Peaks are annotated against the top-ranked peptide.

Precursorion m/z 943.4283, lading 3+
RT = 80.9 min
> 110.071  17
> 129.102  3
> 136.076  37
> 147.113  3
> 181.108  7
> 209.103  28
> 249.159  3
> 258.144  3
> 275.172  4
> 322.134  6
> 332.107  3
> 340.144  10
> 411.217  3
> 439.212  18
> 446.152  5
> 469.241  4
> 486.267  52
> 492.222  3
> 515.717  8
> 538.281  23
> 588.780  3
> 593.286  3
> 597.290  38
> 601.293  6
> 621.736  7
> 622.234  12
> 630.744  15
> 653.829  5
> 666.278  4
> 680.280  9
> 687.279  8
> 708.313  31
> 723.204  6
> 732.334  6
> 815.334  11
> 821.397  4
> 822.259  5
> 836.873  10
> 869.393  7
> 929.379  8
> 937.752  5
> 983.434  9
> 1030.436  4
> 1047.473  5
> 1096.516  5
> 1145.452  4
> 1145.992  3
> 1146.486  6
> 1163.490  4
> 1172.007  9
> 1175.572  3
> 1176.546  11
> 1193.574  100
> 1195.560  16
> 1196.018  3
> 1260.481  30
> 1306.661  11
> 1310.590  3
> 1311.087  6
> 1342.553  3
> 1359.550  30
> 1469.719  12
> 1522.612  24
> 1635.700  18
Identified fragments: y1 +K 147.113; y2 +Q 275.172; y4 +PN 486.267; y5 +D 601.293; y6 +M 732.334; y7 +H 869.393; y8 +N 983.434; y8(2+) 492.222; y9 +L 1096.516; y10 +P 1193.574; y10(2+) 597.290; y11 +I 1306.661; y11(2+) 653.829; y12 +Y 1469.719; y19(2+) 1145.992; y22(2+) +MVV 1310.590; b2 +HA 209.103; b3 +M 340.144; b4 +V 439.212; b5 +V 538.281; b6 +C[Methylthio] 687.279; b7 +Q 815.334; b8 +N 929.379; b9 +T 1030.436; b9(2+) 515.717; b10 +D 1145.452; b11 +D 1260.481; b11(2+) 630.744; b12 +V 1359.550; b12(2+) 680.280; b13 +Y 1522.612; b14 +I 1635.700; b20(2+) 1172.007; y1-H2O 129.102; y2-NH3 258.144; y4-NH3 469.241; y10-H2O 1175.572; y10-NH3 1176.546; y10-NH3(2+) 588.780; b3-H2O 322.134; b11-H2O(2+) 621.736; b11-NH3(2+) 622.234; b20-NH3(2+) 1163.490; a2 181.108; a4 411.217; parent-NH3(3+) 937.752; int TDD 332.107; int NTDD 446.152; int PLNHM 593.286; int PLNHMD 708.313; imm H 110.071; imm Y 136.076; y19(2+) M+1 1146.486; y22(2+) M+1 1311.087
Possible sequences:
1) HAMVVC[Methylthio]QNTDDVYIPLNHMDPNQK [99%]
Modified residues: methylthio (MMTS) blocking on C6
Formula: C119H186N34O38S4
Explained intensity: 92%
Bond coverage: 21 of 23
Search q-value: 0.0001
From protein: 2-oxoadipate dehydrogenase complex component E1 (Dhtkd1, Q4KLP0)
Protein positions: 605-628
Order taken from the database: H1-A2, P21-N22

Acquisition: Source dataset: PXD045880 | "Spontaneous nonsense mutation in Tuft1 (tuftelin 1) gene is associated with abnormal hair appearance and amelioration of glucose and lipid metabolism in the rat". The sample under study is from Rattus norvegicus. Sample conditions: strain: BXH6 recombinant inbred; material: liver; genotype: wild type. Enzymatic digestion was performed using trypsin. The instrument in this experiment was Orbitrap Exploris 480; ions were fragmented by HCD.